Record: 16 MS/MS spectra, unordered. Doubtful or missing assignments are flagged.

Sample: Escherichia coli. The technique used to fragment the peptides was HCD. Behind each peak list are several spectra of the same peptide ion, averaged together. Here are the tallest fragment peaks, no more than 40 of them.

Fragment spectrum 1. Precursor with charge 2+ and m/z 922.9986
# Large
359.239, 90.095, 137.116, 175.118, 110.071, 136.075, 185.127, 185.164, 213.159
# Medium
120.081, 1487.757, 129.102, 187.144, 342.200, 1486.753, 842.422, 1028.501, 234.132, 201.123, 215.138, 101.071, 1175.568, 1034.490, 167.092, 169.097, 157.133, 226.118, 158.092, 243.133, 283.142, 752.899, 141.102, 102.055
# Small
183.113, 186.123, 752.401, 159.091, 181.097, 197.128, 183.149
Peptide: VLEVTLRTEC[+57.0215]AVDAIR, probability 90%
Fragment assignments:
102.055	Imm-E
158.092	y(1)-NH3+
175.118	y(1)+
185.164	a(2)+
213.159	b(2)+
342.200	b(3)+
359.239	y(3)+
752.401	y(13)++
752.899	y(13)++ isotope
1034.490	y(9)+
1486.753	b(13)+
1487.757	b(13)+ isotope

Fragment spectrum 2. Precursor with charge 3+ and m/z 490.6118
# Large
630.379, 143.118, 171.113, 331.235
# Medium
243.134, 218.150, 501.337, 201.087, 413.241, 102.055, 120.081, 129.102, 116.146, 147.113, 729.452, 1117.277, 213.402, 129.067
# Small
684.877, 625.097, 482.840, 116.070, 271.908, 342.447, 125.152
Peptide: VALEEQAVEAVLAK, probability 99%
Fragment assignments:
102.055	Imm-E
129.102	y(1)-H2O+
143.118	a(2)+
147.113	y(1)+
171.113	b(2)+
201.087	internal EA
218.150	y(2)+
243.134	internal LE
331.235	y(3)+
413.241	b(4)+
501.337	y(5)+
630.379	y(6)+
729.452	y(7)+

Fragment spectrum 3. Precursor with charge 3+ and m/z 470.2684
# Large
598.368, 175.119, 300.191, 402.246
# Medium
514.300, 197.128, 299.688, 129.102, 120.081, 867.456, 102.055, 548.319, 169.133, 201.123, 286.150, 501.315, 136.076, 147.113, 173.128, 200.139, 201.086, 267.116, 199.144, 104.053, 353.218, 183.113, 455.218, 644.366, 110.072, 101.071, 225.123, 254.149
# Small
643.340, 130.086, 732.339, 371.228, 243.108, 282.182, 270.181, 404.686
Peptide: VNQLGVAEPVVQR, probability 90%
Fragment assignments:
101.071	Imm-Q
102.055	Imm-E
175.119	y(1)+
270.181	internal LGV
286.150	y(2)-NH3+
299.688	y(5)++
402.246	y(3)+
501.315	y(4)+
598.368	y(5)+

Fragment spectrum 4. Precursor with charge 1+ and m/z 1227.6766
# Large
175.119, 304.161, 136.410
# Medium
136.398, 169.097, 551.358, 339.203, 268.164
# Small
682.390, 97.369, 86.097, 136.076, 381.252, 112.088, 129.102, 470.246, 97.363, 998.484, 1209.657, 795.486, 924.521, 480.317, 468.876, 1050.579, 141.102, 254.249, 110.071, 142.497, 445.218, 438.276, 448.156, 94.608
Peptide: VLPAVAMLEER, probability 99%
Fragment assignments:
86.097	Imm-L/I
112.088	Imm-R-NH3
141.102	internal PA-CO
169.097	internal PA
175.119	y(1)+
268.164	internal PAV
304.161	y(2)+
339.203	internal PAVA
381.252	b(4)+
445.218	internal AMLE
470.246	internal PAVAM
480.317	b(5)+
551.358	b(6)+
682.390	b(7)+
795.486	b(8)+
924.521	b(9)+
998.484	y(9)-NH3+
1209.657	precursor-H2O+

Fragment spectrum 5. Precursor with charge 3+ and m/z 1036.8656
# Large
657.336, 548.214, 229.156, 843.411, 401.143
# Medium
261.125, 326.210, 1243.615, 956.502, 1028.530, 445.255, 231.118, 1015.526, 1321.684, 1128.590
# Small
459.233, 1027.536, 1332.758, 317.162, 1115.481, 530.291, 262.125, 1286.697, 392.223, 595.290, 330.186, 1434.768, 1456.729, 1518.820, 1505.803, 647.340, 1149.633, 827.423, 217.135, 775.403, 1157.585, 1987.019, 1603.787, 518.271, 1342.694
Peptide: VMVEPVGGGPLLDGIAFNVDTALWPDNGVR, probability 99%
Fragment assignments:
231.118	b(2)+
262.125	internal FN
330.186	b(3)+
445.255	y(4)+
459.233	b(4)+
657.336	y(6)+
843.411	y(7)+
956.502	y(8)+
1027.536	y(9)+
1028.530	y(19)-NH3++
1128.590	y(10)+
1149.633	b(12)+
1243.615	y(11)+
1321.684	b(14)+
1342.694	y(12)+
1434.768	b(15)+
1456.729	y(13)+
1505.803	b(16)+
1603.787	y(14)+

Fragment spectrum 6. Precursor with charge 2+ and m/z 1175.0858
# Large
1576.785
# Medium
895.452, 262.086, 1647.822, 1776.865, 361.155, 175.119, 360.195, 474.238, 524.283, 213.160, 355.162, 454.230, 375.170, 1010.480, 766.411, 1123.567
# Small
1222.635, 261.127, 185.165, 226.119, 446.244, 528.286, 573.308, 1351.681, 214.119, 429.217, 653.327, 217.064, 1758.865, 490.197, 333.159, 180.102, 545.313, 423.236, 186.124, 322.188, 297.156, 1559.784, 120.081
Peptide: VLM[+15.9949]NVEAPQEVIDELETTFR, probability 99%
Fragment assignments:
120.081	Imm-F
175.119	y(1)+
185.165	a(2)+
186.124	internal NV-CO
213.160	b(2)+
214.119	internal NV
226.119	internal PQ
261.127	internal LM[+15.9949]
262.086	internal M[+15.9949]N
297.156	internal APQ
322.188	y(2)+
355.162	internal PQE
360.195	b(3)+
361.155	internal M[+15.9949]NV
375.170	internal LM[+15.9949]N
423.236	y(3)+
446.244	a(4)+
454.230	internal PQEV
474.238	b(4)+
490.197	internal M[+15.9949]NVE
524.283	y(4)+
545.313	a(5)+
573.308	b(5)+
653.327	y(5)+
766.411	y(6)+
895.452	y(7)+
1010.480	y(8)+
1123.567	y(9)+
1222.635	y(10)+
1351.681	y(11)+
1576.785	y(13)+
1647.822	y(14)+
1758.865	y(15)-H2O+
1776.865	y(15)+

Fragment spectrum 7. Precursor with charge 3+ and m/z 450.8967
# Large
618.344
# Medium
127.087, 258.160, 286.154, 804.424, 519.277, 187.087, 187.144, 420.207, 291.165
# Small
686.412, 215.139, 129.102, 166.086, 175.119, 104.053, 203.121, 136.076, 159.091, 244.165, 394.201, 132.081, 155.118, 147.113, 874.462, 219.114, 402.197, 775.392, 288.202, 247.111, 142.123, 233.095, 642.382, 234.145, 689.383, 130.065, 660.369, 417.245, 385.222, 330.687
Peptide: VM[+15.9949]VMVDDKELR, probability 75%; or VMVM[+15.9949]VDDKELR, probability 15%
Positional isomers that this scan does not fully resolve.
Fragment assignments, assuming the first:
104.053	Imm-M
175.119	y(1)+
219.114	a(2)+
247.111	b(2)+
288.202	y(2)+
330.687	y(5)++
417.245	y(3)+
660.369	y(5)+
775.392	y(6)+
874.462	y(7)+

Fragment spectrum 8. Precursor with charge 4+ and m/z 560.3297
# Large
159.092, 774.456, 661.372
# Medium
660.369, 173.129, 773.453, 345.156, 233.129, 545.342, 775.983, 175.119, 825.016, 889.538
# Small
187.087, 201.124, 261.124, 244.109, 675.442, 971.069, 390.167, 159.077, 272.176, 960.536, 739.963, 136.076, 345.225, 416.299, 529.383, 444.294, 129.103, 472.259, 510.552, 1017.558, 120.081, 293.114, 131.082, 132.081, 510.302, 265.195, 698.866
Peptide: TVPYEVAEIRPQVGGIIIKR, probability 90%
Fragment assignments:
136.076	Imm-Y
173.129	a(2)+
175.119	y(1)+
201.124	b(2)+
265.195	y(4)++
390.167	internal PYE
416.299	y(3)+
510.302	y(18)++++
510.552	y(18)++++ isotope
529.383	y(4)+
675.442	y(12)++
739.963	y(13)++
825.016	y(15)++
889.538	y(16)++
971.069	y(17)++

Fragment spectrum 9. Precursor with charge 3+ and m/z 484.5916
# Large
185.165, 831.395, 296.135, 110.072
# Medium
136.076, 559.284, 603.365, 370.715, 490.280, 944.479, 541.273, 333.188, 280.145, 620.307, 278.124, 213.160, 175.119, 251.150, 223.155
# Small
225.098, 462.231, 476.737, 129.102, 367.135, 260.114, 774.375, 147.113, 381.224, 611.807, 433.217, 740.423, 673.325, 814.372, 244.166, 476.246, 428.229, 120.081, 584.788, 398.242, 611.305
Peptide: VIASHIGTNPETGR, probability 99%
Fragment assignments:
110.072	Imm-H
175.119	y(1)+
185.165	a(2)+
213.160	b(2)+
223.155	internal HI-CO
225.098	internal SH
251.150	internal HI
278.124	internal ASH-H2O
280.145	y(5)++
296.135	internal ASH
333.188	y(3)+
462.231	y(4)+
490.280	b(5)-H2O+
541.273	y(10)++
559.284	y(5)+
584.788	y(11)++
603.365	b(6)-H2O+
611.305	y(12)-H2O++
611.807	y(12)-H2O++ isotope
620.307	y(12)++
673.325	y(6)+
774.375	y(7)+
814.372	y(8)-NH3+
831.395	y(8)+
944.479	y(9)+

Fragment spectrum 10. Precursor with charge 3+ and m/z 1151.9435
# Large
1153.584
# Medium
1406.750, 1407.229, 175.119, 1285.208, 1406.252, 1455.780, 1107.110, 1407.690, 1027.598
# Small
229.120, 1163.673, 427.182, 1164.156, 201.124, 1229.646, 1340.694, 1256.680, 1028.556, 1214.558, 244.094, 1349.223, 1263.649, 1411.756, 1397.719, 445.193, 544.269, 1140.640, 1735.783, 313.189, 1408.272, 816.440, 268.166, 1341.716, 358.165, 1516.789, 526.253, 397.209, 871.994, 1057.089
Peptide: VEESVVNQGWITLQEAGINLDRNTLAAMLIR, probability 90%
Fragment assignments:
175.119	y(1)+
201.124	a(2)+
229.120	b(2)+
313.189	internal VVN
358.165	b(3)+
427.182	b(4)-H2O+
445.193	b(4)+
526.253	b(5)-H2O+
544.269	b(5)+
1107.110	y(20)++
1140.640	y(10)-H2O+
1163.673	y(21)++
1164.156	y(21)++ isotope
1256.680	y(22)++
1285.208	y(23)++
1340.694	y(24)-NH3++
1349.223	y(24)++
1397.719	y(25)-NH3++
1406.252	y(25)++
1406.750	y(25)++ isotope
1407.229	y(25)++ 2nd isotope
1455.780	b(13)+

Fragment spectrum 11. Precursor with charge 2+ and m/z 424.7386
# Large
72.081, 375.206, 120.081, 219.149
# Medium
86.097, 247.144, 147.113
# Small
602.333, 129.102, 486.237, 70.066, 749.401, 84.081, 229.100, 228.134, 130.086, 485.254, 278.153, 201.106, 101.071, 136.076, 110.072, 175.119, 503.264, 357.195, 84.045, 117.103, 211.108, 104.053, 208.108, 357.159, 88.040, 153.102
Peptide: VFVQPMK, probability 99%
Fragment assignments:
70.066	Imm-P
72.081	Imm-V
84.045	Imm-Q-NH3
84.081	Imm-K-NH3
101.071	Imm-Q
104.053	Imm-M
120.081	Imm-F
129.102	y(1)-H2O+
130.086	y(1)-NH3+
147.113	y(1)+
201.106	internal PM-CO
219.149	a(2)+
228.134	internal VQ
229.100	internal PM
247.144	b(2)+
278.153	y(2)+
357.159	internal QPM
357.195	y(3)-H2O+
375.206	y(3)+
485.254	y(4)-H2O+
486.237	y(4)-NH3+
503.264	y(4)+
602.333	y(5)+
749.401	y(6)+

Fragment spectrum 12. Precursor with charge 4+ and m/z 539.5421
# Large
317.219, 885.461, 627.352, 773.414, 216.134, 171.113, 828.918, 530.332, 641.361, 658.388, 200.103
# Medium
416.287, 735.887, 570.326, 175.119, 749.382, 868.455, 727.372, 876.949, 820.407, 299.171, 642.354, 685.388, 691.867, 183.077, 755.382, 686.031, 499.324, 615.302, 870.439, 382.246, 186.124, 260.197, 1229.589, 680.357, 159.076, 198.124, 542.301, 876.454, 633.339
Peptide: VASKLADLRGQNEDQNVGIK, probability 99%
Fragment assignments:
159.076	internal AS
171.113	b(2)+
198.124	internal SK-H2O
216.134	internal SK
260.197	y(2)+
317.219	y(3)+
416.287	y(4)+
499.324	b(5)+
530.332	y(5)+
570.326	b(11)++
627.352	b(12)++
633.339	y(17)+++
641.361	y(6)-NH3+
642.354	y(6)-NH3+ isotope
658.388	y(6)+
685.388	b(7)+
686.031	y(19)+++
691.867	b(13)++
727.372	y(13)-NH3++
735.887	y(13)++
749.382	b(14)++
773.414	y(7)+
820.407	y(15)-NH3++
828.918	y(15)++
870.439	b(16)++
876.454	y(16)-H2O++
876.949	y(16)-NH3++
885.461	y(16)++

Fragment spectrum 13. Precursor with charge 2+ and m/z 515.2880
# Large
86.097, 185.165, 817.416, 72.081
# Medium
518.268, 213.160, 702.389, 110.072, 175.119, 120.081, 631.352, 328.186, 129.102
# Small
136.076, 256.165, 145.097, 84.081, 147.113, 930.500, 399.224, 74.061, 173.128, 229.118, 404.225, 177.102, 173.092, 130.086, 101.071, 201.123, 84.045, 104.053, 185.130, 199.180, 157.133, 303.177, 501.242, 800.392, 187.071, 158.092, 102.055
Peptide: VLDAINTAGR, probability 99%
Fragment assignments:
72.081	Imm-V
74.061	Imm-T
86.097	Imm-L/I
145.097	internal TA-CO
157.133	internal AI-CO
158.092	y(1)-NH3+
173.092	internal TA
175.119	y(1)+
185.130	internal AI
185.165	a(2)+
187.071	internal DA
201.123	internal LD-CO
213.160	b(2)+
229.118	internal LD
303.177	y(3)+
328.186	b(3)+
399.224	b(4)+
404.225	y(4)+
501.242	y(5)-NH3+
518.268	y(5)+
631.352	y(6)+
702.389	y(7)+
800.392	y(8)-NH3+
817.416	y(8)+
930.500	y(9)+

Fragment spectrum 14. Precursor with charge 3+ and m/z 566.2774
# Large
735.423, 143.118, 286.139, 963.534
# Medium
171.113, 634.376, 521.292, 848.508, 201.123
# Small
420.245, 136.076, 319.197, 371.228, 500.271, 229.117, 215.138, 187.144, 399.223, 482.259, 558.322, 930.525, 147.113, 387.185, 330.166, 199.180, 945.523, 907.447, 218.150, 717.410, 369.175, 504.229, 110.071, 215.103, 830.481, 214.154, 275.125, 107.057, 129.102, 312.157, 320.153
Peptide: VDEIATDVDKTPHAW, probability 60%
Fragment assignments:
110.071	Imm-H
215.103	b(2)+

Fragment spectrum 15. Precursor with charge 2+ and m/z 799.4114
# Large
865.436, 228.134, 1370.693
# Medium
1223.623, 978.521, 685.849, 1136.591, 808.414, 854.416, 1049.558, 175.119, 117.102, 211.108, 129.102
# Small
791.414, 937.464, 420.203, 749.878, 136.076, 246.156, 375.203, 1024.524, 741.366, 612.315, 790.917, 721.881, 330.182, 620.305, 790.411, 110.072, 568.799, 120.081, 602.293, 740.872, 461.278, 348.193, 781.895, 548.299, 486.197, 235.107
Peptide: VQFSSAIGPYKGGMR, probability 99%
Fragment assignments:
120.081	Imm-F
136.076	Imm-Y
175.119	y(1)+
211.108	b(2)-NH3+
228.134	b(2)+
235.107	internal FS
375.203	b(3)+
420.203	y(4)+
548.299	y(5)+
568.799	y(11)++
602.293	b(6)-H2O+
612.315	y(12)++
620.305	b(6)+
685.849	y(13)++
740.872	y(14)-H2O++
741.366	y(14)-NH3++
749.878	y(14)++
790.411	b(8)+
808.414	y(7)+
865.436	y(8)+
978.521	y(9)+
1049.558	y(10)+
1136.591	y(11)+
1223.623	y(12)+
1370.693	y(13)+

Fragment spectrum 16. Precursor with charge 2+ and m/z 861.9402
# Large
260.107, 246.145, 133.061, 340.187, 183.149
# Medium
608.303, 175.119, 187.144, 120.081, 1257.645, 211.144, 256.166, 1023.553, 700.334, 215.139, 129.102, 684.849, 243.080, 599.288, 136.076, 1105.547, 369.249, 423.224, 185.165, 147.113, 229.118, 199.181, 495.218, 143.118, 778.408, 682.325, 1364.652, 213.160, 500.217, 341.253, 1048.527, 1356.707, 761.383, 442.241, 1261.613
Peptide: VC[+57.0215]PIETPEGPNIGLIN, probability 90%
Fragment assignments:
133.061	y(1)+
229.118	y(2)-NH3+
246.145	y(2)+
260.107	b(2)+
340.187	internal PIE
495.218	internal PEGPN
500.217	internal C[+57.0215]PIE
599.288	b(5)+
608.303	internal PEGPNI
682.325	b(6)-H2O+
700.334	b(6)+
1023.553	y(10)+
1364.652	b(13)+